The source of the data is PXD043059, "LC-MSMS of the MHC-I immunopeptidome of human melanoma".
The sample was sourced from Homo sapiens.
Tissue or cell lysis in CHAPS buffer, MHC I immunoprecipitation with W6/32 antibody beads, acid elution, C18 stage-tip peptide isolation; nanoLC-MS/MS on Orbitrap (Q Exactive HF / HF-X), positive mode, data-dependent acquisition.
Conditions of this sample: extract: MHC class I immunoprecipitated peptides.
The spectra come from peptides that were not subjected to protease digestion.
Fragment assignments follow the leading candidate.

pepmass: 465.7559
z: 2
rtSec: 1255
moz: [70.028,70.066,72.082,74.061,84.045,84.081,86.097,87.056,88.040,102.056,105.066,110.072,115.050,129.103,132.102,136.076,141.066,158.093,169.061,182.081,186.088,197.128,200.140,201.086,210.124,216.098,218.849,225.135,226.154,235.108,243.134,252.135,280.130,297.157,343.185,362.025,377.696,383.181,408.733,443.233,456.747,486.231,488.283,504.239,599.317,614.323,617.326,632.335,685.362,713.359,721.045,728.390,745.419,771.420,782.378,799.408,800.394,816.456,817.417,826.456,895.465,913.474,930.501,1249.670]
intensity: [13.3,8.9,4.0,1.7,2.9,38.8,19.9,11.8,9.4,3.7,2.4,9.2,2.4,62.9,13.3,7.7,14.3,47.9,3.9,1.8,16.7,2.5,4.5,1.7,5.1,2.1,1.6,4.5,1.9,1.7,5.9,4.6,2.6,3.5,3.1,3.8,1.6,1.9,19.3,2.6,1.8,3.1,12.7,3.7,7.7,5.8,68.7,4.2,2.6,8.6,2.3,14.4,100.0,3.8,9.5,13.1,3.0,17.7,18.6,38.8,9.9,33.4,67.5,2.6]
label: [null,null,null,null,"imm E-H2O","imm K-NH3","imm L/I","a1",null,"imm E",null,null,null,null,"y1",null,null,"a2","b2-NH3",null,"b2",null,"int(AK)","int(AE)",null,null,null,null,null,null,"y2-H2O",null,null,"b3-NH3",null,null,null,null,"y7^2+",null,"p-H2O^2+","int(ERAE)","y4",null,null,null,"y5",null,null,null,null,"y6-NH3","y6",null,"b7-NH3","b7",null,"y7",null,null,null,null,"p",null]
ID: NAKERAEL, 99%
Mods: none
Elemental formula: C38H67N13O14
Theoretical neutral mass: 929.4930 Da
Mass error: +4.5 ppm
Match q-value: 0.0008
Organism: Homo sapiens